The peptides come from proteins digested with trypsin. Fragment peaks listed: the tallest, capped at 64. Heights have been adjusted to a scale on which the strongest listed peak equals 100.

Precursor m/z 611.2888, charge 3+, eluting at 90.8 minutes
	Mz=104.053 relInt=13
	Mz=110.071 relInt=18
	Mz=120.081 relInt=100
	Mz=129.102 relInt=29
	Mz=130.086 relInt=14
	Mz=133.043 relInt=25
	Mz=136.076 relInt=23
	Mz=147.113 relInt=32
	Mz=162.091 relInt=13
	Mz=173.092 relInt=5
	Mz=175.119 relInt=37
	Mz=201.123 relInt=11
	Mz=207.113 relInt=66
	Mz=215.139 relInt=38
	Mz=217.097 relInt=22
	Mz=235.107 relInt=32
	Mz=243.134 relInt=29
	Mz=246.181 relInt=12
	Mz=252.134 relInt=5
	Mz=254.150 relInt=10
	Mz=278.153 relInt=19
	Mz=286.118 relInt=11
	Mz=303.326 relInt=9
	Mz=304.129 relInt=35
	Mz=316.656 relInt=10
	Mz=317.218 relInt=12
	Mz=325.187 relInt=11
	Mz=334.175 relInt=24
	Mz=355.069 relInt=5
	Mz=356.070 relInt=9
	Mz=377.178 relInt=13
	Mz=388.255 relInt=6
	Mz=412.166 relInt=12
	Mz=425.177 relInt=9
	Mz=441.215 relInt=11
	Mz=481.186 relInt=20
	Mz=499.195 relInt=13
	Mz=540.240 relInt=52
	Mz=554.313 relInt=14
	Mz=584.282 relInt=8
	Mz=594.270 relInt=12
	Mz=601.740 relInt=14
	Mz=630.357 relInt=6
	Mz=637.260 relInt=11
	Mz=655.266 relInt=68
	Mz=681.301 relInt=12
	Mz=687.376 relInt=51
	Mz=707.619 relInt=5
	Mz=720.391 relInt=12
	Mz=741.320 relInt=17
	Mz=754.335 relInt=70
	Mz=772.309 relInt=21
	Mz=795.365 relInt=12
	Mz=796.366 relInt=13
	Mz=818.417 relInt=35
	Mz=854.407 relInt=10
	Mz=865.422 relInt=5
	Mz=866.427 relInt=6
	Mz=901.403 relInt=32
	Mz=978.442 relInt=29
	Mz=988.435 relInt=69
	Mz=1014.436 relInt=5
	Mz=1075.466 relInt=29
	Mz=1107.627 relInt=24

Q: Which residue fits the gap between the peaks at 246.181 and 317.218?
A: The match is alanine (A): gap 71.037, residue mass 71.037.

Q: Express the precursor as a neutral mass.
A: A neutral mass of 1830.845 Da follows from (m/z − 1.00728) × 3.

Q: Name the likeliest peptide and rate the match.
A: IEPPGC(+57.02)SLC(+57.02)MGNQAAVK, 99%

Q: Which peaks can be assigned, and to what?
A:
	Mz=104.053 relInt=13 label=immonium M
	Mz=110.071 relInt=18 label=unknown
	Mz=120.081 relInt=100 label=unknown
	Mz=129.102 relInt=29 label=y1-H2O
	Mz=130.086 relInt=14 label=y1-NH3
	Mz=133.043 relInt=25 label=immonium C(cam)
	Mz=136.076 relInt=23 label=unknown
	Mz=147.113 relInt=32 label=y1
	Mz=162.091 relInt=13 label=unknown
	Mz=173.092 relInt=5 label=unknown
	Mz=175.119 relInt=37 label=unknown
	Mz=201.123 relInt=11 label=unknown
	Mz=207.113 relInt=66 label=unknown
	Mz=215.139 relInt=38 label=a2
	Mz=217.097 relInt=22 label=unknown
	Mz=235.107 relInt=32 label=unknown
	Mz=243.134 relInt=29 label=b2
	Mz=246.181 relInt=12 label=y2
	Mz=252.134 relInt=5 label=PPG internal
	Mz=254.150 relInt=10 label=unknown
	Mz=278.153 relInt=19 label=unknown
	Mz=286.118 relInt=11 label=unknown
	Mz=303.326 relInt=9 label=unknown
	Mz=304.129 relInt=35 label=unknown
	Mz=316.656 relInt=10 label=unknown
	Mz=317.218 relInt=12 label=y3
	Mz=325.187 relInt=11 label=unknown
	Mz=334.175 relInt=24 label=unknown
	Mz=355.069 relInt=5 label=unknown
	Mz=356.070 relInt=9 label=unknown
	Mz=377.178 relInt=13 label=unknown
	Mz=388.255 relInt=6 label=y4
	Mz=412.166 relInt=12 label=PPGC(+57.02) internal
	Mz=425.177 relInt=9 label=unknown
	Mz=441.215 relInt=11 label=unknown
	Mz=481.186 relInt=20 label=unknown
	Mz=499.195 relInt=13 label=PPGC(+57.02)S internal
	Mz=540.240 relInt=52 label=unknown
	Mz=554.313 relInt=14 label=unknown
	Mz=584.282 relInt=8 label=unknown
	Mz=594.270 relInt=12 label=unknown
	Mz=601.740 relInt=14 label=unknown
	Mz=630.357 relInt=6 label=y6
	Mz=637.260 relInt=11 label=unknown
	Mz=655.266 relInt=68 label=unknown
	Mz=681.301 relInt=12 label=unknown
	Mz=687.376 relInt=51 label=y7
	Mz=707.619 relInt=5 label=unknown
	Mz=720.391 relInt=12 label=unknown
	Mz=741.320 relInt=17 label=b7
	Mz=754.335 relInt=70 label=unknown
	Mz=772.309 relInt=21 label=unknown
	Mz=795.365 relInt=12 label=y15^2
	Mz=796.366 relInt=13 label=unknown
	Mz=818.417 relInt=35 label=y8
	Mz=854.407 relInt=10 label=b8
	Mz=865.422 relInt=5 label=unknown
	Mz=866.427 relInt=6 label=unknown
	Mz=901.403 relInt=32 label=unknown
	Mz=978.442 relInt=29 label=y9
	Mz=988.435 relInt=69 label=unknown
	Mz=1014.436 relInt=5 label=b9
	Mz=1075.466 relInt=29 label=unknown
	Mz=1107.627 relInt=24 label=unknown

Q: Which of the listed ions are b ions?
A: b2, b7, b8 and b9.

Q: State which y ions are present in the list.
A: y1, y2, y3, y4, y6, y7, y8, y9 and y15.